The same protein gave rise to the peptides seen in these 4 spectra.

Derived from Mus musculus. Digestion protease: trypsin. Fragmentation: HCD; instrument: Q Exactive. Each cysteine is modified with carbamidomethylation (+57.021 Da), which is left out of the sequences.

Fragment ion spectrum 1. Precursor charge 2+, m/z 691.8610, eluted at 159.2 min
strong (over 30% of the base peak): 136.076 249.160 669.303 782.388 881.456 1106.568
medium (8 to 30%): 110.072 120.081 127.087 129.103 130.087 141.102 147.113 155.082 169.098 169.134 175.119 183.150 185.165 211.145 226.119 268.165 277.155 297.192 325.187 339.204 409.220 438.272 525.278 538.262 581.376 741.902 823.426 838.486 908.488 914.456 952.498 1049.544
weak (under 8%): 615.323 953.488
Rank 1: YLGPAVLMQ[+0.9840]AYR
Probability: 0.99
Alternatives: none in contention
Assigned peaks:
y1 175.119
y3 409.220
y4 538.262
y5 669.303
y6 782.388
y7 881.456
y8 952.498
y9 1049.544
y9++ 525.278
y10 1106.568
b2 277.155
a2 249.160
internal-GP-CO 127.087
internal-PA-CO 141.102
internal-GP 155.082
internal-PA 169.098
internal-GPA 226.119
internal-LGP 268.165
internal-GPAV 325.187
internal-LGPA 339.204
Y immonium 136.076

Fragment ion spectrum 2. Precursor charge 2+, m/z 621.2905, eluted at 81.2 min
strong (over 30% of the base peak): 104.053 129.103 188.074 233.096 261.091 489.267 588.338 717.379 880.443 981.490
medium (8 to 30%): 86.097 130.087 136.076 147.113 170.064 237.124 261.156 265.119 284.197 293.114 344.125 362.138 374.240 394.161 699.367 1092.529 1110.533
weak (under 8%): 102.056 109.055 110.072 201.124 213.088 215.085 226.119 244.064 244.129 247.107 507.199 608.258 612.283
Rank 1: MQ[+0.9840]TYEVDLNK
Probability: 0.99
Alternatives: none in contention
Assigned peaks:
y1 147.113
y2 261.156
y3 374.240
y4 489.267
y5 588.338
y6 717.379
y7 880.443
y8 981.490
y9 1110.533
b2 261.091
b3 362.138
y1-H2O 129.103
y1-NH3 130.087
y2-NH3 244.129
y6-H2O 699.367
y9-H2O 1092.529
b2-NH3 244.064
b3-H2O 344.125
a2 233.096
precursor-H2O++ 612.283
internal-TY-CO 237.124
internal-TY-H2O 247.107
internal-TY 265.119
internal-YE 293.114
internal-Q[+0.9840]TY 394.161
L/I immonium 86.097
E immonium 102.056
M immonium 104.053
Y immonium 136.076

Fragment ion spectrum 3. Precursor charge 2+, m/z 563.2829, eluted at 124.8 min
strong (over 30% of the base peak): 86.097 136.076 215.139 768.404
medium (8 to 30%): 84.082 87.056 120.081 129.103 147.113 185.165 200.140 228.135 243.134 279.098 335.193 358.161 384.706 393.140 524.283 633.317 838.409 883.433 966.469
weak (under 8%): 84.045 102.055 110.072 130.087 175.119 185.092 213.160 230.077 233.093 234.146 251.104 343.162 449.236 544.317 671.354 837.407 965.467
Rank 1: LQ[+0.9840]DPFSVYR
Probability: 0.98
Alternatives: none in contention
Assigned peaks:
y1 175.119
y4 524.283
y5 671.354
y6 768.404
y6++ 384.706
y7 883.433
b2 243.134
b3 358.161
a2 215.139
L/I immonium 86.097
F immonium 120.081
Y immonium 136.076

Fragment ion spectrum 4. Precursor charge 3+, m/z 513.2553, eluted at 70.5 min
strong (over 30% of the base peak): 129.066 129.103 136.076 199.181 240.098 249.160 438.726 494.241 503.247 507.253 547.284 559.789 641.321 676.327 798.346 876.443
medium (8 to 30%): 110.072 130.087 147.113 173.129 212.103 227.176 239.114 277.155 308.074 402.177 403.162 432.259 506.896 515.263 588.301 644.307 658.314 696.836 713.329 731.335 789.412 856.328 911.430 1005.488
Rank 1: QQYLQ[+0.9840]SIEDREK
Probability: 0.99
Alternatives: none in contention
Assigned peaks:
y1 147.113
y3 432.259
y4 547.284
y5 676.327
y6 789.412
y7 876.443
y7++ 438.726
y8 1005.488
y8++ 503.247
y9++ 559.789
y10++ 641.321
y1-H2O 129.103
y1-NH3 130.087
y5-H2O 658.314
y8-H2O++ 494.241
y11-NH3++ 696.836
b2-H2O 239.114
b2-NH3 240.098
b3-H2O 402.177
b3-NH3 403.162
b4-H2O 515.263
b5-H2O 644.307
b6-H2O 731.335
precursor-H2O+++ 507.253
internal-YL-CO 249.160
internal-YL 277.155
Y immonium 136.076

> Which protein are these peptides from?
Succinate dehydrogenase [ubiquinone] iron-sulfur subunit, mitochondrial (Sdhb, Q9CQA3).

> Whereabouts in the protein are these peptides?
MQTYEVDLNK (60-69), QQYLQSIEDREK (170-181), YLGPAVLMQAYR (208-219), LQDPFSVYR (236-244).

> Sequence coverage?
43 out of 282 residues (15%).